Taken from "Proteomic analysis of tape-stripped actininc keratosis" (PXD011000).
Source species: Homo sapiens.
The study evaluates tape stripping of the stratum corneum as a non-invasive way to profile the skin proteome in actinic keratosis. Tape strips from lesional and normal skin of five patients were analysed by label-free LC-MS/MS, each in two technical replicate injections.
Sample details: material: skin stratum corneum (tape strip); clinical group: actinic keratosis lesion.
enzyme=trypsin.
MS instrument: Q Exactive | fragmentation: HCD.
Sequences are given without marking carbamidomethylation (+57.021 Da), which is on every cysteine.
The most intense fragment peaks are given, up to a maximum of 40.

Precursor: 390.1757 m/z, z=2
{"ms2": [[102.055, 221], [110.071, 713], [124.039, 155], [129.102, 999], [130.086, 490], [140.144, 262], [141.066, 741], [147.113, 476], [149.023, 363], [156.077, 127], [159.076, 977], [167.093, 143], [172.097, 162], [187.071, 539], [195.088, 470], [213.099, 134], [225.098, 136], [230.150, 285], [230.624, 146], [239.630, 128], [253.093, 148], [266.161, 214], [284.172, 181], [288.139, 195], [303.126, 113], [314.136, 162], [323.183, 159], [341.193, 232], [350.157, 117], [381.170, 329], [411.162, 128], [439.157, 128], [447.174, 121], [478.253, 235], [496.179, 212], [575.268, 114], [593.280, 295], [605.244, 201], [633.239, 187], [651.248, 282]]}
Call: GEDHGHK
ID confidence: 0.99
PTMs: none
Theoretical neutral mass: 778.3358 Da
Explained intensity: 73%
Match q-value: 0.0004
Observed mass: 778.337 Da
Specificity: one end was not made by the enzyme
Residues the ladder does not order: G1-E2
Matched peaks:
102.055: Imm-E
110.071: Imm-H
129.102: y1-H2O
130.086: y1-NH3
147.113: y1
159.076: a2
167.093: HG-CO internal
187.071: b2
195.088: HG internal
225.098: DH-CO internal
239.630: y4++
253.093: DH internal
266.161: y2-H2O
284.172: y2
288.139: y5-H2O++
323.183: y3-H2O
341.193: y3
381.170: p-H2O++
411.162: a4
439.157: b4
447.174: DHGH internal
478.253: y4
496.179: b5
575.268: y5-H2O
593.280: y5
605.244: a6
633.239: b6